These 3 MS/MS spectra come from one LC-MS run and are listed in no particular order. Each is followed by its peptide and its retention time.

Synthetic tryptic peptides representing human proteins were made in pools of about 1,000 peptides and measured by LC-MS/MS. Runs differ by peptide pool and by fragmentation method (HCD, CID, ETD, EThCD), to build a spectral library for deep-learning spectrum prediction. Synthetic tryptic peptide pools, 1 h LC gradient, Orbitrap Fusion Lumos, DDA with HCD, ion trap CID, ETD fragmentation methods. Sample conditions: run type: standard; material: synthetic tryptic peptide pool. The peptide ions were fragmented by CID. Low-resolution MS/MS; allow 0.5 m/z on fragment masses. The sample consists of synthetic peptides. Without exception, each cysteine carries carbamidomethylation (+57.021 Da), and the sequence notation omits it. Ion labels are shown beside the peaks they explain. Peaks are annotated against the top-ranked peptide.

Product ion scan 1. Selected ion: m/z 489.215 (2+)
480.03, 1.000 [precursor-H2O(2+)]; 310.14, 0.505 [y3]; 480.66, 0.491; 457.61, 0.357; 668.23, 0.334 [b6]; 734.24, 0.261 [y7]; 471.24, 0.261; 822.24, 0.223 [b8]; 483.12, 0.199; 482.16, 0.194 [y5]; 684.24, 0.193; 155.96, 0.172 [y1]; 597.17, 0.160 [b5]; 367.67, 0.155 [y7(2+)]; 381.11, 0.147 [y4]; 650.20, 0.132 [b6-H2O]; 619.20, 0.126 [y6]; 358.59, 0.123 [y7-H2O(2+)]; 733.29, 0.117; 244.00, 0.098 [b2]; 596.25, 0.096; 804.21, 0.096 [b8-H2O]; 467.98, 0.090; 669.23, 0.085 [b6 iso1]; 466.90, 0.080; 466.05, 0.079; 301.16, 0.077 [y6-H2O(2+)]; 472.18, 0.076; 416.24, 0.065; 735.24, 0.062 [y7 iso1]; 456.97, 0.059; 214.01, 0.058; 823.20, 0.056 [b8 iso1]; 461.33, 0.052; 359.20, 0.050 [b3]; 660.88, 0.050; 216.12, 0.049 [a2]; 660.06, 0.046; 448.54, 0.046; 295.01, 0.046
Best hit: GWDHTAPGH (very high, 99%)
Eluted at 15.2 min

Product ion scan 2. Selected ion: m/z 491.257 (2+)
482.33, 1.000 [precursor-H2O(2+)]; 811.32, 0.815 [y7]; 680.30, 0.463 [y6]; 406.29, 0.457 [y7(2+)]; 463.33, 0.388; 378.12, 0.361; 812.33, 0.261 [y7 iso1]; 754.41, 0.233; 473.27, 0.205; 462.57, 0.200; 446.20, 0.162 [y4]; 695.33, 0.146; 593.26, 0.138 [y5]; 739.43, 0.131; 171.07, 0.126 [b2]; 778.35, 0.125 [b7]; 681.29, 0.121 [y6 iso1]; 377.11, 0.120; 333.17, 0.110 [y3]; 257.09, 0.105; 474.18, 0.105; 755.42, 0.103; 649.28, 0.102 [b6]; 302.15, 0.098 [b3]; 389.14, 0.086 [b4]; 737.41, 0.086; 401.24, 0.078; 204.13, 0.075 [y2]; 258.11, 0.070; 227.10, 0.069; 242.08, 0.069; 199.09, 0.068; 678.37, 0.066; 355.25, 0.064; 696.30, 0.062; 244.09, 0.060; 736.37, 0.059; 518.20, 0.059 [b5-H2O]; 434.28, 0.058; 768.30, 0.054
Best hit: GIMSFLEGK (very high, 99%)
Eluted at 46.3 min

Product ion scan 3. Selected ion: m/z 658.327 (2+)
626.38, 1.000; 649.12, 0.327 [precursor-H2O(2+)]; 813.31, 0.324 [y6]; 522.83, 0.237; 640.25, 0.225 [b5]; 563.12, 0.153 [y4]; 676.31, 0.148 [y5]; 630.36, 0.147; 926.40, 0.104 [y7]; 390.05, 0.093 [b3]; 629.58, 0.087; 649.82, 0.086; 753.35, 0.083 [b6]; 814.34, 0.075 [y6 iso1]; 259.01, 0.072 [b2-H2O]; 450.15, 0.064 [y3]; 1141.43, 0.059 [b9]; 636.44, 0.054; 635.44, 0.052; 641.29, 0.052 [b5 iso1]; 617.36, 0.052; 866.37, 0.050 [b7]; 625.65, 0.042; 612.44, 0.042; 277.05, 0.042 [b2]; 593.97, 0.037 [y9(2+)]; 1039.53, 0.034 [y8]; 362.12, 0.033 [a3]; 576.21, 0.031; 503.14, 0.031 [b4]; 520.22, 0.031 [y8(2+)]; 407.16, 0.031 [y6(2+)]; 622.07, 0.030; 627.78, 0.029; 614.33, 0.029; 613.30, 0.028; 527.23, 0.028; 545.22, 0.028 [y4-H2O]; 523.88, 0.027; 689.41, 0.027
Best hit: (ac)-SM(ox)ILHLLCDR (high, 90%)
Eluted at 51.3 min